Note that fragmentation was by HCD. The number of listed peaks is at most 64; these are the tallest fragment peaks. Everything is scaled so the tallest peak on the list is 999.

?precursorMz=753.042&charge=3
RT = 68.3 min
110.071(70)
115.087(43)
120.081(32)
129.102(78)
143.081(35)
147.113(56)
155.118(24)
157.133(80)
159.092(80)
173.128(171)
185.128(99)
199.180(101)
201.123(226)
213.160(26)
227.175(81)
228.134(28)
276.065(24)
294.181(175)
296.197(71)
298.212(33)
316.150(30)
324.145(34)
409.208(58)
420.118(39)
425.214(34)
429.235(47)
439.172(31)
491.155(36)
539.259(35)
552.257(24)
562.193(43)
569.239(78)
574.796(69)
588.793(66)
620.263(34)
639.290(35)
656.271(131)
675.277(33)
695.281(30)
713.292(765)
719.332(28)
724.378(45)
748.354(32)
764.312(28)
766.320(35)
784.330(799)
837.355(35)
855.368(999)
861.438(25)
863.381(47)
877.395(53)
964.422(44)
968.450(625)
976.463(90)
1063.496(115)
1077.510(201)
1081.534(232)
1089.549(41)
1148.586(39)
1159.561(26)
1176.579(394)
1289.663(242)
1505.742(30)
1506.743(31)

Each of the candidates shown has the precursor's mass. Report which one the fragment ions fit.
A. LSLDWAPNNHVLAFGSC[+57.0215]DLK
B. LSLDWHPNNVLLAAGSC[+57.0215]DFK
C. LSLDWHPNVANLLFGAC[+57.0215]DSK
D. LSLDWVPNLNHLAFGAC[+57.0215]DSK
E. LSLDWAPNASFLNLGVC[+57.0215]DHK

B, LSLDWHPNNVLLAAGSC[+57.0215]DFK.

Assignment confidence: 99%
Ion assignments: {"147.113": "y1", "294.181": "y2", "409.208": "y3", "569.239": "y4", "656.271": "y5", "713.292": "y6", "784.330": "y7", "855.368": "y8", "968.450": "y9", "1081.534": "y10", "1505.742": "y14", "201.123": "b2", "429.235": "b4", "425.214": "b7^2+", "1077.510": "b9", "539.259": "b9^2+", "1176.579": "b10", "588.793": "b10^2+", "1289.663": "b11", "129.102": "y1-H2O", "695.281": "y6-H2O", "766.320": "y7-H2O", "837.355": "y8-H2O", "296.197": "b3-H2O", "1159.561": "b10-NH3", "173.128": "a2", "1148.586": "a10", "115.087": "int. AA-CO", "143.081": "int. AA", "157.133": "int. LA-CO", "185.128": "int. LA", "199.180": "int. LL-CO", "213.160": "int. VL", "227.175": "int. LL", "276.065": "int. C[+57.0215]D", "298.212": "int. LLA", "316.150": "int. SLD", "324.145": "int. WH", "420.118": "int. GSC[+57.0215]D", "439.172": "int. DWH", "552.257": "int. LDWH", "110.071": "imm. H", "120.081": "imm. F", "159.092": "imm. W", "1506.743": "y14 13C"}